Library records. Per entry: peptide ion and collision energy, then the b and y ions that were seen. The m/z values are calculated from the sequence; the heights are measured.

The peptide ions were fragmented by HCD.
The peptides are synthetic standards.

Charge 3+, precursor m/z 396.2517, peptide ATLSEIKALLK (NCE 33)
(147.11 | 100) y1; (173.09 | 23) b2; (187.14 | 88) y3++; (260.20 | 28) y2; (343.25 | 10) y6++; (373.28 | 13) y3; (444.32 | 32) y4; (451.29 | 44) y8++;
(507.83 | 10) y9++; (572.41 | 39) y5; (685.50 | 25) y6; (814.54 | 16) y7; (901.57 | 46) y8

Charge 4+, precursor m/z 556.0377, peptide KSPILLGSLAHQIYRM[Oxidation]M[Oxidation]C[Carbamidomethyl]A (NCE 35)
(157.10 | 3) b3++; (216.13 | 7) b2; (250.09 | 9) y2; (270.18 | 6) b5++; (313.19 | 8) b3; (326.72 | 4) b6++; (426.27 | 67) b4; (539.36 | 100) b5;
(621.26 | 18) y9++; (623.37 | 4) b12++; (656.78 | 10) y10++; (698.35 | 6) y18+++; (711.37 | 10) b18+++; (756.84 | 10) y12++; (785.35 | 44) y13++; (841.89 | 13) y14++;
(863.32 | 10) y6; (976.40 | 9) y7; (1104.46 | 10) y8

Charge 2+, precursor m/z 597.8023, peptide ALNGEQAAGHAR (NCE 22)
(175.12 | 6) y1; (185.13 | 10) b2; (246.16 | 12) y2; (299.17 | 10) b3; (356.19 | 5) b4; (383.21 | 4) y3; (440.24 | 22) y4; (448.72 | 7) y9++;
(485.24 | 7) b5; (505.74 | 100) y10++; (511.27 | 24) y5; (562.28 | 10) y11++; (582.31 | 30) y6; (613.29 | 5) b6; (684.33 | 12) b7; (710.37 | 34) y7;
(755.37 | 12) b8; (839.41 | 9) y8; (896.43 | 27) y9; (949.45 | 5) b10; (1010.48 | 17) y10; (1020.49 | 4) b11

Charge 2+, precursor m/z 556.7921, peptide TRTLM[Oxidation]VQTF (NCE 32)
(166.09 | 65) y1; (236.65 | 1) b4++; (258.16 | 6) b2; (267.13 | 63) y2; (310.17 | 43) b5++; (359.20 | 3) b3; (359.70 | 8) b6++; (395.19 | 3) y3;
(423.73 | 3) b7++; (472.29 | 28) b4; (474.25 | 11) b8++; (619.32 | 100) b5; (718.39 | 60) b6; (846.45 | 63) b7; (947.50 | 9) b8

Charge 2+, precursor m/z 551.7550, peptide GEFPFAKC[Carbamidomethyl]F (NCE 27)
(166.09 | 13) y1; (187.07 | 27) b2; (326.12 | 8) y2; (334.14 | 11) b3; (385.19 | 66) y6++; (431.19 | 2) b4; (454.21 | 10) y3; (458.72 | 39) y7++;
(525.25 | 9) y4; (649.30 | 2) b6; (672.32 | 12) y5; (769.37 | 100) y6; (777.39 | 2) b7; (916.44 | 11) y7; (937.42 | 5) b8

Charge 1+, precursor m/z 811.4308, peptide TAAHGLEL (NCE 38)
(173.09 | 27) b2; (244.13 | 6) b3; (381.19 | 45) b4; (438.21 | 100) b5; (551.29 | 30) b6; (568.31 | 33) y5; (639.35 | 5) y6; (680.34 | 17) b7